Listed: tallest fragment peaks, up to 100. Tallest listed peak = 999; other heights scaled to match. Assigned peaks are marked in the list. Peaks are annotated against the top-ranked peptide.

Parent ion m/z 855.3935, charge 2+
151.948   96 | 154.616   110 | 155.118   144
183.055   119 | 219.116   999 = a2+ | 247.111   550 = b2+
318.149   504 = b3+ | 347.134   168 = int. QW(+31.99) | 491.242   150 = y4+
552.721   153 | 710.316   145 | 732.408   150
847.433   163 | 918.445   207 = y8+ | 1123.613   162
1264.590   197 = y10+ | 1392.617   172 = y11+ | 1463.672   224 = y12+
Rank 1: M(+15.99)VAQW(+31.99)QADLQNETK (weak, 40%)

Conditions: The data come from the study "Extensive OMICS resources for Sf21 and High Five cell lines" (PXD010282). The study's record names Spodoptera frugiperda and Trichoplusia ni. Experimental condition: strain: High Five; material: cells; extract: tryptic peptides, high pH reversed-phase prefractionated; method: MaxQuant Andromeda peak list, HCD FTMS. Digestion: trypsin. Processing: isotope clusters collapsed and converted to charge 1; other peaks left as measured.